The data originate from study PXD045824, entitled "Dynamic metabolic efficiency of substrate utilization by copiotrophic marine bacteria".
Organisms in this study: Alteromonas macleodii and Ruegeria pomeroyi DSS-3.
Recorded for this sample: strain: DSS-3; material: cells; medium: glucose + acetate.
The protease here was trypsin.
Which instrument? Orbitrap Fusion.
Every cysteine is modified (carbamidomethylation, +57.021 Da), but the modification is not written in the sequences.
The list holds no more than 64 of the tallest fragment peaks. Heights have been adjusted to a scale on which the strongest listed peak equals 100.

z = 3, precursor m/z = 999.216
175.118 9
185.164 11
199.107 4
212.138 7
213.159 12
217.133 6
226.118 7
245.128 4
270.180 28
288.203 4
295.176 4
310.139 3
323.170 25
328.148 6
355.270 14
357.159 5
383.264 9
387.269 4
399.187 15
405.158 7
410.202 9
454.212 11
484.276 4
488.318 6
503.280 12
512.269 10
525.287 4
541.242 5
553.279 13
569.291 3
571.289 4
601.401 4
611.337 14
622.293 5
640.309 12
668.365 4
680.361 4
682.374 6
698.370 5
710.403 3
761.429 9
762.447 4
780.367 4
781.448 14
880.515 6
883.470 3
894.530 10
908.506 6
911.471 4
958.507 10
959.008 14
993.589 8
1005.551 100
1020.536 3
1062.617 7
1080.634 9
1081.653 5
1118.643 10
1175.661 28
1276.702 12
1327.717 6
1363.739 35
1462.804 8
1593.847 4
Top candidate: VIGLPTEAIVSPPQMVSTGLPFCITVLR (high, 99%)
Modifications: only the fixed ones | Elemental formula: C136H227N33O38S2 | Calculated monoisotopic mass: 2994.6286 Da | Intensity explained: 87% | Order taken from the database: V1-I2, P5-E7, P12-Q14
Peaks accounted for:
175.118 9 y1
185.164 11 a2
199.107 4 int. PT
212.138 7 ?
213.159 12 b2
217.133 6 int. PF-CO
226.118 7 int. PQ
245.128 4 int. PF
270.180 28 b3
288.203 4 y2
295.176 4 ?
310.139 3 int. PTE-H2O
323.170 25 int. PPQ
328.148 6 int. PTE
355.270 14 a4
357.159 5 int. PQM
383.264 9 b4
387.269 4 y3
399.187 15 int. PTEA
405.158 7 int. PFC
410.202 9 int. SPPQ
454.212 11 int. PPQM
484.276 4 ?
488.318 6 y4
503.280 12 y8 2+
512.269 10 int. PTEAI
525.287 4 ?
541.242 5 ?
553.279 13 int. PPQMV
569.291 3 ?
571.289 4 ?
601.401 4 y5
611.337 14 int. PTEAIV
622.293 5 ?
640.309 12 int. PPQMVS
668.365 4 ?
680.361 4 ?
682.374 6 y12 2+
698.370 5 ?
710.403 3 b7
761.429 9 y6
762.447 4 ?
780.367 4 ?
781.448 14 b8
880.515 6 ?
883.470 3 ?
894.530 10 b9
908.506 6 y7
911.471 4 ?
958.507 10 y17 2+
959.008 14 y17 2+ M+1
993.589 8 b10
1005.551 100 y8
1020.536 3 ?
1062.617 7 b11-H2O
1080.634 9 b11
1081.653 5 ?
1118.643 10 y9
1175.661 28 y10
1276.702 12 y11
1327.717 6 ?
1363.739 35 y12
1462.804 8 y13
1593.847 4 y14